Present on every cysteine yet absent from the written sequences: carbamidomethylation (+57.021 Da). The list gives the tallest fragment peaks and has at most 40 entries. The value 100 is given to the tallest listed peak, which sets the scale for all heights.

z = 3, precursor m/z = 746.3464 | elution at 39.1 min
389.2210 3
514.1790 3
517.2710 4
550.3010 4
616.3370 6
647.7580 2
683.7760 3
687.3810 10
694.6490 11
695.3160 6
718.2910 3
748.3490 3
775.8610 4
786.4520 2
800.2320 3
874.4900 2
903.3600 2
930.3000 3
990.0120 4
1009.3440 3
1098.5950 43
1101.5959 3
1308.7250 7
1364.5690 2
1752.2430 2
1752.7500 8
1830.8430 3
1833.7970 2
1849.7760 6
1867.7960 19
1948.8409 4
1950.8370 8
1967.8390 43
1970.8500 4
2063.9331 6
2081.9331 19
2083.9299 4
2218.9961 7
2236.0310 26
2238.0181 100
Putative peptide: GVITDSDGMPLPGASVAVQGGQK plus an iron(III) ion in place of three protons (+52.911 Da), site not determined
Posterior probability: 0.40
Observed mass: 2236.017 Da
Matched peaks: 389.2210 = y4, 517.2710 = y5, 616.3370 = y6, 687.3810 = y7, 786.4520 = y8, 1098.5950 = y12, 1308.7250 = y14, 1849.7760 = y19-17, 1950.8370 = y20-17, 1967.8390 = y20

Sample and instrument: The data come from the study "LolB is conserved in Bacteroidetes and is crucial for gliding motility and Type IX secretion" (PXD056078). The biological material was derived from Flavobacterium johnsoniae. Outer membrane fractions of Flavobacterium johnsoniae wild type and lolA1 or lolB1 deletion strains grown in rich CYE medium were compared by label-free proteomics. The aim was to see which outer membrane proteins and lipoproteins, especially gliding and Type IX secretion components, depend on LolA1 and LolB1. Cleaved with trypsin. Run on timsTOF Pro.